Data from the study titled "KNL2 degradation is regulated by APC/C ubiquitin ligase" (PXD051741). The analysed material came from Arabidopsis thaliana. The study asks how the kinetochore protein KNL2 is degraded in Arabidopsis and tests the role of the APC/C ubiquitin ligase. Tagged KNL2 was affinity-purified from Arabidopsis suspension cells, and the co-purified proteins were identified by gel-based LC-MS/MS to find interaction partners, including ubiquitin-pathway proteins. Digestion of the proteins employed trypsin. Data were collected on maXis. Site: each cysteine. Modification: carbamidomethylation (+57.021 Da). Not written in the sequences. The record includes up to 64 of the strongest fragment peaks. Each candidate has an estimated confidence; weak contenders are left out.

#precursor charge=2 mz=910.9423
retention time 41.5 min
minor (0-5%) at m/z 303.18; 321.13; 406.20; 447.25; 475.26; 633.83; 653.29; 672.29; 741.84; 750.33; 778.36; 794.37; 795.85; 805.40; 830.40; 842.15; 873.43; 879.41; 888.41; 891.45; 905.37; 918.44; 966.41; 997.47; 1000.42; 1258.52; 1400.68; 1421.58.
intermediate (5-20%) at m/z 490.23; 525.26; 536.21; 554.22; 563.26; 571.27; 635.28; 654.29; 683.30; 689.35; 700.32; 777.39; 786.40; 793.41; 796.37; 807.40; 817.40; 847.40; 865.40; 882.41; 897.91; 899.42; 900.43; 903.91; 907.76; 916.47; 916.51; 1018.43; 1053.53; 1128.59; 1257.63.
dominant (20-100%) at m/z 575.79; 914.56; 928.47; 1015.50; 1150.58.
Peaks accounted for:
- y2, 303.18
- y10, 1053.53
- y11, 1150.58
- y11++, 575.79
- y13, 1400.68
- b5-H2O, 490.23
- b6-H2O, 653.29
- b8-H2O, 847.40
Best candidate: SSFVSYPPPGSISPDQR
Assignment confidence: fairly high, 90%
Competing matches: n/a
Monoisotopic mass: 1819.8741 Da | Cleavages seen: 4 of 16 | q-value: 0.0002 | Order not fixed by the main ion series: S1-V4, S5-Y6, P8-D15, Q16-R17